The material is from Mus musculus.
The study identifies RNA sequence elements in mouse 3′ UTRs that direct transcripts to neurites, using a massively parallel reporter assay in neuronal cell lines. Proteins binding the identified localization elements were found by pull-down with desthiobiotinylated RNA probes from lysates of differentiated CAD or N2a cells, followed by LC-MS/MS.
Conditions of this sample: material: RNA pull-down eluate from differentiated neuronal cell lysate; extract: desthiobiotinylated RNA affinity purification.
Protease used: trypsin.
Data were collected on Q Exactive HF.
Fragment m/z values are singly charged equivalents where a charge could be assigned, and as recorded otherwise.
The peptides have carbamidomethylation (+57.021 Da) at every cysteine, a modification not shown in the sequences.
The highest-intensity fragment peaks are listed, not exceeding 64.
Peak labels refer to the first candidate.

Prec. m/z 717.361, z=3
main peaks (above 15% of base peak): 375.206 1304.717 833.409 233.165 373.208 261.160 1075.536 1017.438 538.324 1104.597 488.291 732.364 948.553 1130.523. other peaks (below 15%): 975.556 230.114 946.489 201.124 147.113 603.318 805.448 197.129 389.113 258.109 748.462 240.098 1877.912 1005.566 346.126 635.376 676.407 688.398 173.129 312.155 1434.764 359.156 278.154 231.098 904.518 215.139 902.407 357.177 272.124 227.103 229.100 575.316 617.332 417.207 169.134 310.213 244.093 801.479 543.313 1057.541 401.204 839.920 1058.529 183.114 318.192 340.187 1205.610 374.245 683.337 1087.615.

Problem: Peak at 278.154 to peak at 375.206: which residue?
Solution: They sit 97.052 apart, and that matches proline (P) (residue mass 97.053).

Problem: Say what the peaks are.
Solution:
* 147.113 = y1
* 278.154 = y2
* 375.206 = y3
* 603.318 = y5
* 732.364 = y6
* 833.409 = y7
* 417.207 = y7 2+
* 946.489 = y8
* 261.160 = b2
* 374.245 = b3
* 488.291 = b4
* 617.332 = b5
* 1075.536 = b9
* 1057.541 = b9-H2O
* 1058.529 = b9-NH3
* 233.165 = a2
* 197.129 = int(IT-H2O)
* 215.139 = int(IT)
* 229.100 = int(PM)
* 230.114 = int(TQ)
* 231.098 = int(ET)
* 240.098 = int(QE-H2O)
* 244.093 = int(NE)
* 258.109 = int(QE)
* 346.126 = int(TED)
* 357.177 = int(LNE)
* 359.156 = int(ETQ)

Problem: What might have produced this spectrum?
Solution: LFLNETQTQEITEDIPMK
Reliability: secure

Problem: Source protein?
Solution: Isoleucine--tRNA ligase, cytoplasmic (Iars1, Q8BU30), residues 1227 to 1244.

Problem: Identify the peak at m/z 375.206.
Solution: The signal at m/z 375.206 corresponds to y3, namely the last 3 residues (PMK), charge 1+.

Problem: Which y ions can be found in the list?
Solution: y1, y2, y3, y5, y6, y7 and y8.